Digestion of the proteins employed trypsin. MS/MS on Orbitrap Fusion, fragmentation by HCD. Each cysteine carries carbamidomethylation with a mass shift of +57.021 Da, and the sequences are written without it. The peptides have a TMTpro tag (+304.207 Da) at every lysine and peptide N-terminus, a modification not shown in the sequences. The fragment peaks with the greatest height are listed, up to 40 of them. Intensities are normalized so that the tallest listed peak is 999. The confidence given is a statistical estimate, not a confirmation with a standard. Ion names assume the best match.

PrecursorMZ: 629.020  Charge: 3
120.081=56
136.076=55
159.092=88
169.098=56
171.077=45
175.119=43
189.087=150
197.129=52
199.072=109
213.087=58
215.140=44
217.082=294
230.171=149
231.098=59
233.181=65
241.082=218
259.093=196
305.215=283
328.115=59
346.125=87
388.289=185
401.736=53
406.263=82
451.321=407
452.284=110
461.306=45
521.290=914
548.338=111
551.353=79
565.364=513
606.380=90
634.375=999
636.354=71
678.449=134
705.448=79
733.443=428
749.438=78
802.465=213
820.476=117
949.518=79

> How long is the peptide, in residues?
The peptide has 11 residues.

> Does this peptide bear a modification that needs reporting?
No modification to report.

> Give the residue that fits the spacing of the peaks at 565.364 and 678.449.
The residue mass of leucine or isoleucine (L/I) is 113.084, which matches the gap of 113.085.

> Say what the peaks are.
189.09 internal-SE-CO; 199.07 internal-SE-H2O; 217.08 internal-SE; 231.10 internal-EE-CO; 241.08 internal-EE-H2O; 259.09 internal-EE; 305.22 cleaved tag; 328.12 internal-SEE-H2O; 346.13 internal-SEE; 406.26 b1; 451.32 y1; 521.29 b2; 548.34 y2-NH3; 565.36 y2; 606.38 a3; 634.38 b3; 678.45 y3; 705.45 a4; 733.44 b4; 802.47 b5-H2O; 820.48 b5; 949.52 b6

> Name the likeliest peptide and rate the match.
TDLVSEEELNK
Confidence: firm, 99%

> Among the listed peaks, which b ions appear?
b1, b2, b3, b4, b5 and b6.